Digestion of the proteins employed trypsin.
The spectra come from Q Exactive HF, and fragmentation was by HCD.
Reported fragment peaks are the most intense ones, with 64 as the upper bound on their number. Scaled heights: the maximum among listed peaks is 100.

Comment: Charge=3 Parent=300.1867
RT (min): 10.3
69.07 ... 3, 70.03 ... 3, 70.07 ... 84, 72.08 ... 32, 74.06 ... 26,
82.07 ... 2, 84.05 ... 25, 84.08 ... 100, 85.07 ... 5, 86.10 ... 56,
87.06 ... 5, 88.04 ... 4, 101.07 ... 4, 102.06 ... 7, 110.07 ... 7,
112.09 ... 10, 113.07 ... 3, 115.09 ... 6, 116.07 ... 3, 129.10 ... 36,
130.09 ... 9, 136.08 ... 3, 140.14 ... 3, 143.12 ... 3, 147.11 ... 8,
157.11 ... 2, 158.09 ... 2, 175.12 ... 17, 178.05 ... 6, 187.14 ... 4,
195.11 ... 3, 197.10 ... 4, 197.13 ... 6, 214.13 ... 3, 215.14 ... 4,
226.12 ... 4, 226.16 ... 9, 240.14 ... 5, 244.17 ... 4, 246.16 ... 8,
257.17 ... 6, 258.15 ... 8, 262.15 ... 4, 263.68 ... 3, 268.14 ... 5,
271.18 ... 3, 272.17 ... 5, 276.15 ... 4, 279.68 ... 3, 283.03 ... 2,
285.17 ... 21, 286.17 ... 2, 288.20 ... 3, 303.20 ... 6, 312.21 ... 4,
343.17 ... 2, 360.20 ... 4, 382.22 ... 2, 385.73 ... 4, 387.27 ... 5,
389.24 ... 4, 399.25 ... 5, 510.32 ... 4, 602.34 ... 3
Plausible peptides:
1. RQPKLEK (98%)
Modifications: none; Molecular formula: C39H71N13O11; Explained intensity: 67%; Bond coverage: 5 of 6; Precursor neutral mass: 897.538 Da; Residues whose order the peaks leave open: R1-Q2
Marked peaks:
| m/z | ion |
|---|---|
| 70.07 | imm P |
| 74.06 | y1^2+ |
| 84.05 | imm E-H2O |
| 84.08 | imm K-NH3 |
| 86.10 | imm L/I |
| 101.07 | imm Q |
| 102.06 | imm E |
| 112.09 | imm R-NH3 |
| 129.10 | y1-H2O |
| 130.09 | y1-NH3 |
| 147.11 | y1 |
| 257.17 | a2 |
| 258.15 | y2-H2O |
| 268.14 | b2-NH3 |
| 276.15 | y2 |
| 285.17 | b2 |
| 303.20 | b5-H2O^2+ |
| 312.21 | b5^2+ |
| 382.22 | b3 |
| 389.24 | y3 |
| 510.32 | b4 |